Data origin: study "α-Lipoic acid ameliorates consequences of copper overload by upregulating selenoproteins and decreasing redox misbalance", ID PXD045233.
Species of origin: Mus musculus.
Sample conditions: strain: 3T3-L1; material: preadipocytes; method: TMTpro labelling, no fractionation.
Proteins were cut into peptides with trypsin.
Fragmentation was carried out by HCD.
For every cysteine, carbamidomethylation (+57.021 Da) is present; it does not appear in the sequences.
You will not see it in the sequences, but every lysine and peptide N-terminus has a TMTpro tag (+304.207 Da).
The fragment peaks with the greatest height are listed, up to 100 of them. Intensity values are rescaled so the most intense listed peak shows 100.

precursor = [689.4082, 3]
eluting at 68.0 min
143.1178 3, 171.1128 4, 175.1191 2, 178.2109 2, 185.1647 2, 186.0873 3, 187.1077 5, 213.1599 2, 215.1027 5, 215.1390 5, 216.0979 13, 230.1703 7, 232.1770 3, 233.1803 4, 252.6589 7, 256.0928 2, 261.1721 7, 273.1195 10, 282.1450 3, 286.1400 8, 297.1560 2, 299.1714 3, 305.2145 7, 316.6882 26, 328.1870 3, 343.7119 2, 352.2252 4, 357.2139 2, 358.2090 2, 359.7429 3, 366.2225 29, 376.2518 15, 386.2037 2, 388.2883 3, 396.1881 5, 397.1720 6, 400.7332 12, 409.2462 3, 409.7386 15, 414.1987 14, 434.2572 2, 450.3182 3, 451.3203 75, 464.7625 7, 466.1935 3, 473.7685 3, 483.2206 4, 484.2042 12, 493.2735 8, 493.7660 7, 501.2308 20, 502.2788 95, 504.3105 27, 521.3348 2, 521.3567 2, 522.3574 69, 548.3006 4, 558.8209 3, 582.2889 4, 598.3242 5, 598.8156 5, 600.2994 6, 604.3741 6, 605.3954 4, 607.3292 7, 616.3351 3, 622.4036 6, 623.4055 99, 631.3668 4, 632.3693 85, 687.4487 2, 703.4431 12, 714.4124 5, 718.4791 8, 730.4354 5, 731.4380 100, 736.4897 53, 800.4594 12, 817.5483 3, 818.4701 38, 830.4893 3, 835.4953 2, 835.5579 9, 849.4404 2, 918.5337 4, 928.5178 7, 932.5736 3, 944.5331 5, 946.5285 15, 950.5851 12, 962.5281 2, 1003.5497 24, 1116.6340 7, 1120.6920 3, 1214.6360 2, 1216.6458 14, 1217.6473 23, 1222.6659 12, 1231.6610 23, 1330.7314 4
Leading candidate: AQQVSQGLDVLTAK
Reliability: near certain
Lower-ranked matches: none in contention
Modified residues: only the fixed ones | Chemical formula: C78[13C]14H158N20[15N]4O28 | Error: -0.0 ppm | Bond coverage: 13 of 13 | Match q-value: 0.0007 | From protein: Vinculin (Vcl, Q64727) | Position in protein: 353-366 | Taxon: Mus musculus | Order not shown by the fragments: none
Matched peaks: {"y1 +K": 451.3203, "y2 +A": 522.3574, "y3 +T": 623.4055, "y4 +L": 736.4897, "y5 +V": 835.5579, "y6 +D": 950.5851, "y8 +GL": 1120.6920, "b1 +A": 376.2518, "b2 +Q": 504.3105, "b3 +Q": 632.3693, "b4 +V": 731.4380, "b5 +S": 818.4701, "b6 +Q": 946.5285, "b7 +G": 1003.5497, "b8 +L": 1116.6340, "b9 +D": 1231.6610, "b10 +V": 1330.7314, "y3-H2O": 605.3954, "y4-H2O": 718.4791, "y4-H2O++": 359.7429, "y5-H2O": 817.5483, "y6-H2O": 932.5736, "b4-NH3": 714.4124, "b5-H2O": 800.4594, "b6-H2O": 928.5178, "b9-NH3": 1214.6360, "a3": 604.3741, "a4": 703.4431, "a6": 918.5337, "internal GL-CO": 143.1178, "internal GL": 171.1128, "internal VL-CO": 185.1647, "internal QG": 186.0873, "internal VS": 187.1077, "internal VL": 213.1599, "internal DV": 215.1027, "internal LT": 215.1390, "internal SQ": 216.0979, "internal SQG": 273.1195, "internal GLD": 286.1400, "internal QGL": 299.1714, "internal LDV": 328.1870, "internal SQGL": 386.2037, "internal QGLD": 414.1987, "intact tag": 305.2145}